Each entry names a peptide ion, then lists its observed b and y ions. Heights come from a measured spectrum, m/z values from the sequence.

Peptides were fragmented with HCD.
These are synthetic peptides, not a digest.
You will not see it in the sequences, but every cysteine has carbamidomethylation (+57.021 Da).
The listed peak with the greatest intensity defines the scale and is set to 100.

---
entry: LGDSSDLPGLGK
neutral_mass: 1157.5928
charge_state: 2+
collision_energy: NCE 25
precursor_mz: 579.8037
mass_to_charge: [147.113, 171.113, 204.134, 286.140, 317.218, 373.172, 374.240, 393.721, 437.237, 460.204, 471.293, 494.751, 523.262, 575.231, 584.377, 688.315, 699.404, 785.368, 786.436, 842.389, 873.468, 955.473, 988.495, 1012.495, 1045.516]
int: [2.98, 29.86, 32.84, 35.82, 2.98, 19.40, 7.46, 1.49, 2.98, 5.97, 100.00, 7.46, 2.98, 16.42, 23.88, 25.37, 35.82, 2.98, 50.73, 2.98, 40.31, 13.43, 41.80, 2.98, 59.72]
ion: ["y1", "b2", "y2", "b3", "y3", "b4", "y4", "y8 2+", "y9 2+", "b5", "y5", "y10 2+", "y11 2+", "b6", "y6", "b7", "y7", "b8", "y8", "b9", "y9", "b10", "y10", "b11", "y11"]

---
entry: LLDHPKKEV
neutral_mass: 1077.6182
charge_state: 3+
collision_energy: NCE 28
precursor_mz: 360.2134
mass_to_charge: [118.086, 227.175, 240.134, 247.129, 300.689, 342.202, 369.219, 375.224, 426.732, 479.261, 481.277, 483.274, 503.319, 600.372, 737.430, 852.457]
int: [6.00, 4.00, 4.00, 2.00, 12.00, 2.00, 68.02, 21.00, 43.99, 2.00, 1.00, 100.00, 10.00, 83.01, 6.00, 4.00]
ion: ["y1", "b2", "b4 2+", "y2", "y5 2+", "b3", "y6 2+", "y3", "y7 2+", "b4", "b8 2+", "y8 2+", "y4", "y5", "y6", "y7"]

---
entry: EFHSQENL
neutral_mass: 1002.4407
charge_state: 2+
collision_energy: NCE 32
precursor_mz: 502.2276
mass_to_charge: [132.102, 246.145, 315.138, 379.659, 414.177, 501.209, 629.268, 758.310, 872.353]
int: [65.28, 19.38, 3.06, 5.10, 100.00, 39.79, 52.05, 84.72, 41.85]
ion: ["y1", "y2", "b5 2+", "b6 2+", "b3", "b4", "b5", "b6", "b7"]

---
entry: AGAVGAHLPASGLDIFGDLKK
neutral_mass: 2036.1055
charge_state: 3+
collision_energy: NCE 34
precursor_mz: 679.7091
mass_to_charge: [129.066, 147.113, 200.103, 275.208, 299.171, 354.208, 356.193, 387.716, 388.292, 410.750, 427.230, 466.751, 468.263, 495.262, 503.319, 524.805, 560.340, 564.289, 596.832, 609.317, 632.351, 677.373, 680.877, 707.409, 737.419, 774.426, 805.949, 820.493, 845.463, 869.978, 932.495, 935.520, 955.031, 983.541, 989.516, 1048.604, 1102.600, 1105.625, 1192.657, 1217.627, 1263.694, 1330.711, 1360.747, 1473.831]
int: [18.99, 10.00, 37.99, 20.00, 8.00, 4.00, 2.00, 1.00, 26.00, 5.00, 4.00, 2.00, 5.00, 7.00, 5.00, 2.00, 47.00, 24.00, 1.00, 8.00, 3.00, 68.99, 9.00, 100.00, 3.00, 8.00, 4.00, 34.01, 18.01, 8.00, 10.00, 66.99, 4.00, 6.00, 43.99, 6.00, 6.00, 11.00, 11.00, 36.01, 5.00, 4.00, 48.00, 5.00]
ion: ["b2", "y1", "b3", "y2", "b4", "y6 2+", "b5", "b9 2+", "y3", "y7 2+", "b6", "b11 2+", "y8 2+", "b12 2+", "y4", "y9 2+", "y5", "b7", "y11 2+", "b14 2+", "y12 2+", "b8", "y13 2+", "y6", "y14 2+", "b9", "y15 2+", "y7", "b10", "y17 2+", "b11", "y8", "y19 2+", "y20 2+", "b12", "y9", "b13", "y10", "y11", "b14", "y12", "b15", "y13", "y14"]

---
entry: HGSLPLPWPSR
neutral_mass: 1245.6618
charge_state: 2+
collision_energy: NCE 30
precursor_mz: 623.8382
mass_to_charge: [175.119, 195.088, 282.120, 359.204, 395.204, 426.740, 492.257, 545.283, 605.341, 642.336, 755.420, 852.473, 888.473, 965.557, 1052.589, 1109.610]
int: [5.21, 40.62, 23.96, 10.42, 39.58, 2.08, 3.12, 2.08, 9.38, 27.08, 4.17, 100.00, 5.21, 16.66, 33.33, 46.88]
ion: ["y1", "b2", "b3", "y3", "b4", "y7 2+", "b5", "y4", "b6", "y5", "y6", "y7", "b8", "y8", "y9", "y10"]

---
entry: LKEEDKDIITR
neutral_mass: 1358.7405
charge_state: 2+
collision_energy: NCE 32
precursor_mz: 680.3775
mass_to_charge: [175.119, 242.186, 276.167, 371.229, 373.232, 389.251, 430.745, 486.256, 495.267, 500.271, 502.335, 559.788, 617.362, 623.836, 743.393, 745.457, 858.420, 860.484, 971.504, 989.526, 1084.589, 1118.569, 1185.636, 1246.664]
int: [11.00, 23.00, 7.00, 17.00, 2.00, 9.00, 2.00, 5.00, 3.00, 3.00, 31.01, 32.01, 24.00, 72.02, 3.00, 36.01, 5.00, 28.00, 6.00, 41.99, 4.00, 100.00, 1.00, 3.00]
ion: ["y1", "b2", "y2", "b3", "y6 2+", "y3", "y7 2+", "b8 2+", "y8 2+", "b4", "y4", "y9 2+", "y5", "y10 2+", "b6", "y6", "b7", "y7", "b8", "y8", "b9", "y9", "b10", "y10"]

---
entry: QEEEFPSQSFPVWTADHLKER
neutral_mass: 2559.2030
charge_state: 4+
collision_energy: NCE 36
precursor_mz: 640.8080
mass_to_charge: [175.119, 258.108, 387.151, 432.257, 434.735, 451.242, 485.259, 516.194, 545.341, 578.299, 627.833, 663.262, 676.359, 682.399, 749.894, 793.410, 797.426, 868.464, 969.511, 1155.591, 1254.659, 1351.712]
int: [29.00, 12.00, 10.00, 22.00, 8.00, 12.00, 33.01, 10.00, 9.00, 87.99, 20.00, 35.01, 100.00, 68.02, 11.00, 8.00, 30.00, 46.00, 72.02, 72.02, 17.00, 13.00]
ion: ["y1", "b2", "b3", "y3", "y7 2+", "y11 3+", "y8 2+", "b4", "y4", "y9 2+", "y10 2+", "b5", "y11 2+", "y5", "y12 2+", "y13 2+", "y6", "y7", "y8", "y9", "y10", "y11"]

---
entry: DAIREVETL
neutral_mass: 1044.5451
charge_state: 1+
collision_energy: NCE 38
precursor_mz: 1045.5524
mass_to_charge: [132.102, 187.071, 233.150, 300.155, 456.257, 585.299, 684.367, 746.404, 813.410, 859.488, 914.458, 930.525]
int: [4.00, 29.00, 9.00, 38.99, 52.00, 23.00, 6.00, 16.00, 38.99, 6.00, 12.00, 100.00]
ion: ["y1", "b2", "y2", "b3", "b4", "b5", "b6", "y6", "b7", "y7", "b8", "y8"]

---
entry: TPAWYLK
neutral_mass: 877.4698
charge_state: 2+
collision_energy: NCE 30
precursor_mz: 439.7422
mass_to_charge: [147.113, 199.108, 260.197, 270.145, 389.218, 423.260, 456.224, 609.340, 619.287, 680.377, 777.429]
int: [18.01, 11.00, 16.00, 5.00, 100.00, 17.00, 2.00, 31.01, 2.00, 50.98, 22.00]
ion: ["y1", "b2", "y2", "b3", "y6 2+", "y3", "b4", "y4", "b5", "y5", "y6"]